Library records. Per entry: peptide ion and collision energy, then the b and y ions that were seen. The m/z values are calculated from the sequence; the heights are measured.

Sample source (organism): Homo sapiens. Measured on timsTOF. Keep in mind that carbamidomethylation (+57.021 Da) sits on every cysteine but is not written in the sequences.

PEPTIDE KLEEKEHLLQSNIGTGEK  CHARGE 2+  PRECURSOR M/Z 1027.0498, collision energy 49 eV
-----
1553.83 [48] y14
1120.64 [35] b9
1046.55 [68] y10
805.41 [30] y8
757.41 [16] b6
628.37 [70] b5
500.27 [100] b4
491.25 [100] y5
-----

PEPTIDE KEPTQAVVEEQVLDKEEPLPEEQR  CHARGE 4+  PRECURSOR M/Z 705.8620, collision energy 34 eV
-----
1369.66 [44] y11
1338.69 [7] b12
1239.62 [32] b11
1126.54 [24] y9
1111.56 [38] b10
1083.55 [32] y18++
1082.06 [46] b19++
1034.02 [50] y17++
1025.52 [49] b18++
997.49 [30] y8
984.48 [46] y16++
982.52 [36] b9
976.99 [33] b17++
919.96 [45] y15++
912.47 [39] b16++
868.45 [37] y7
855.44 [34] y14++
853.48 [45] b8
847.95 [81] b15++
791.41 [33] y13++
771.40 [21] y6
754.41 [53] b7
741.88 [48] y12++
685.33 [38] y11++
669.85 [100] b12++
658.32 [97] y5
655.34 [11] b6
627.82 [44] y10++
620.31 [74] b11++
584.30 [31] b5
561.26 [32] y4
556.29 [36] b10++
491.76 [41] b9++
456.25 [35] b4
434.73 [74] y7++
427.24 [51] b8++
377.71 [58] b7++
329.66 [55] y5++
-----

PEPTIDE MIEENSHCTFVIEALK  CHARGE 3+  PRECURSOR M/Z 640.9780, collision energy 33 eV
-----
1080.58 [26] y9
920.55 [57] y8
895.44 [34] y15++
838.90 [100] y14++
819.50 [29] y7
774.38 [51] y13++
731.33 [44] b12++
709.86 [55] y12++
672.43 [18] y6
573.36 [46] y5
374.17 [46] b3
331.23 [60] y3
260.20 [48] y2
-----

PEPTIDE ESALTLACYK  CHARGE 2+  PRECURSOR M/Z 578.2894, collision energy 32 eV
-----
1026.53 [47] y9
939.50 [23] y8
868.46 [22] y7
755.38 [51] y6
654.33 [29] y5
541.24 [100] y4
470.21 [43] y3
310.18 [32] y2
288.12 [28] b3
217.08 [46] b2
-----

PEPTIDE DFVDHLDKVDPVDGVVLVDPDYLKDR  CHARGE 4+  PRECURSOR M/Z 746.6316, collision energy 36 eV
-----
1233.65 [19] y10
1184.56 [37] b10
1120.56 [20] y9
1069.53 [67] b9
1021.49 [44] y8
932.48 [56] b17++
906.47 [29] y7
900.48 [35] y16++
875.94 [66] b16++
851.95 [49] y15++
842.37 [66] b7
826.40 [50] b15++
809.42 [24] y6
802.42 [55] y14++
776.87 [52] b14++
748.36 [56] b13++
744.91 [40] y13++
716.40 [27] y12++
694.39 [36] y5
690.84 [69] b12++
666.86 [40] y11++
592.78 [32] b10++
560.79 [37] y9++
535.27 [53] b9++
531.32 [55] y4
511.25 [62] y8++
453.74 [87] y7++
418.24 [100] y3
347.70 [64] y5++
290.15 [49] y2
-----

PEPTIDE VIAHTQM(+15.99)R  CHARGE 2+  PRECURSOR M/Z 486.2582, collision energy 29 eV
-----
759.36 [37] y6
688.32 [100] y5
551.26 [55] y4
450.21 [68] y3
421.26 [79] b4
-----

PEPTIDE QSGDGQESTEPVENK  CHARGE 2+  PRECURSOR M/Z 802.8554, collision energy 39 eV
-----
1032.48 [35] y9
1019.39 [56] b10
903.44 [91] y8
890.35 [20] b9
816.41 [95] y7
789.30 [74] b8
715.36 [39] y6
586.32 [100] y5
445.17 [79] b5
-----

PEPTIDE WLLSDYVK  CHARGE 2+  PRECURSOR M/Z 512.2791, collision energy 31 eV
-----
837.47 [90] y7
778.38 [35] b6
724.39 [66] y6
615.31 [25] b5
611.30 [100] y5
524.27 [83] y4
409.24 [62] y3
-----

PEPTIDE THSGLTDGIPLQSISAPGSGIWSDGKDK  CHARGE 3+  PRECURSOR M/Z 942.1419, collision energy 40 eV
-----
1404.68 [13] y14
1293.66 [24] y26++
1250.14 [33] y25++
1246.61 [42] y12
1221.63 [43] y24++
1165.09 [34] y23++
1149.55 [29] y11
1092.57 [30] b11
972.00 [30] y19++
923.47 [24] y18++
882.43 [45] b9
866.95 [34] b18++
835.39 [44] y7
759.38 [52] y15++
754.39 [50] b15++
712.33 [37] b7
710.88 [61] b14++
659.33 [40] y13++
654.33 [61] b13++
649.32 [27] y6
623.81 [100] y12++
610.82 [71] b12++
597.30 [40] b6
-----

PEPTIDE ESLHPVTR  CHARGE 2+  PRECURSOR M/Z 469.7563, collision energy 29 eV
-----
809.46 [24] y7
722.43 [14] y6
609.35 [20] y5
472.29 [100] y4
467.22 [17] b4
375.24 [14] y3
-----

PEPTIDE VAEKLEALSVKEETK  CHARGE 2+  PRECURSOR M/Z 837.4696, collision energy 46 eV
-----
1246.69 [43] y11
1133.60 [49] y10
1040.60 [39] b10
1004.56 [29] y9
933.53 [33] y8
854.50 [27] b8
820.44 [71] y7
741.41 [61] b7
733.41 [56] y6
670.38 [16] b6
634.34 [100] y5
541.33 [66] b5
506.25 [55] y4
-----

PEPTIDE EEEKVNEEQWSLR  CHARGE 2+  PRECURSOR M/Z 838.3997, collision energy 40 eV
-----
1288.66 [31] y10
1160.57 [37] y9
1061.50 [100] y8
947.46 [46] y7
818.42 [87] y6
729.34 [21] b6
689.37 [71] y5
615.30 [9] b5
516.23 [54] b4
388.14 [52] b3
-----

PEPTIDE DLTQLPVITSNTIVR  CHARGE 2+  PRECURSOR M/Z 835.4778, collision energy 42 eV
-----
1212.73 [21] y11
1099.65 [100] y10
1068.59 [12] b10
1002.59 [27] y9
981.56 [15] b9
903.53 [29] y8
880.51 [11] b8
790.44 [27] y7
767.43 [21] b7
689.39 [18] y6
668.36 [17] b6
602.36 [31] y5
571.31 [59] b5
488.32 [28] y4
458.22 [53] b4
330.17 [45] b3
229.12 [16] b2
-----

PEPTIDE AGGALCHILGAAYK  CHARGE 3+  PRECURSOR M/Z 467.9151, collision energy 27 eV
-----
1032.53 [23] y9
1021.52 [73] b11
893.47 [25] b9
872.50 [50] y8
735.44 [50] y7
665.85 [58] y13++
622.36 [20] y6
573.31 [77] y10++
516.77 [75] y9++
511.27 [36] b11++
509.27 [56] y5
447.24 [68] b9++
436.75 [100] y8++
-----